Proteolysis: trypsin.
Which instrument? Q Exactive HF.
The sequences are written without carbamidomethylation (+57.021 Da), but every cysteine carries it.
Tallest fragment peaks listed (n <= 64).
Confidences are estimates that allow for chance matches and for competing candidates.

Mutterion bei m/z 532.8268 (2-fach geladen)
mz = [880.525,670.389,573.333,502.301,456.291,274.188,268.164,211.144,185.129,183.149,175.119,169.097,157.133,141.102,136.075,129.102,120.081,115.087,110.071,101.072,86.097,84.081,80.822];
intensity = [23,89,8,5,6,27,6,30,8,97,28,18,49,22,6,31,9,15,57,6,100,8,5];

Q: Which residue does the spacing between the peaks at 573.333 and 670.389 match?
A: The gap amounts to 97.056; the matching residue is proline (P) at residue mass 97.053.

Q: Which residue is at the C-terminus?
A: It is arginine (R).

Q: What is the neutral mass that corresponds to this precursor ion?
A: Neutral mass = 2 × (m/z − 1.00728) = 1063.639 Da.

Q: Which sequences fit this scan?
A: ALPLPAVEVR 99%

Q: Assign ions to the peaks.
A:
86.10,immonium L/I
183.15,int. LP-28
670.39,y6
157.13,a2
211.14,int. LP
175.12,y1
274.19,y2
880.53,y8
141.10,int. PA-28
169.10,int. PA
185.13,b2
573.33,y5
268.16,int. PAV
502.30,y4

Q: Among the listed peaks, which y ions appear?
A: y1, y2, y4, y5, y6 and y8.

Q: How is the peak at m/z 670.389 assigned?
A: The peak at m/z 670.389 comes from y6, that is, the last 6 residues (PAVEVR), charge 1+.

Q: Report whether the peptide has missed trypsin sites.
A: The peptide contains none.

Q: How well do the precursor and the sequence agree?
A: The calculated value is m/z 532.8268, and the resulting error is +0.1 ppm.